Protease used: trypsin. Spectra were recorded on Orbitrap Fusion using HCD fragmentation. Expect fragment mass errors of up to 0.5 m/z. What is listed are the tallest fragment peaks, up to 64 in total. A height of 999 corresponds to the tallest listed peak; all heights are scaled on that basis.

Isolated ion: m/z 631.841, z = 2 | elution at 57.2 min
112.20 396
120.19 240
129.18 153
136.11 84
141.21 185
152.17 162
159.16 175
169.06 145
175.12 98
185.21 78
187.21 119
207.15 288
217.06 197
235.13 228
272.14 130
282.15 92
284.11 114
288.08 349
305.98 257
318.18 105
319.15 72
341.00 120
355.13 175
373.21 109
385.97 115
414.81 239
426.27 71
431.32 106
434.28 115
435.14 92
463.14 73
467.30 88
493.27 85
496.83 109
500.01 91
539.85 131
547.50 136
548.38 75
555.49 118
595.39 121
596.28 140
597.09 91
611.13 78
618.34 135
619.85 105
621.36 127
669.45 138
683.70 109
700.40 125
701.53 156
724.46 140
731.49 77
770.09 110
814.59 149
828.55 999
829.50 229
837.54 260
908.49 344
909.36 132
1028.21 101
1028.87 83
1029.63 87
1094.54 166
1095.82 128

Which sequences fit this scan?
{"FSAEPLALSATR": "confident, 99%"}

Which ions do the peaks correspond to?
mz,ion
175.12,y1
207.15,a2
217.06,b2-H2O
235.13,b2
288.08,b3-H2O
414.81,y8^2
434.28,y4
547.50,y5
618.34,y6
731.49,y7
828.55,y8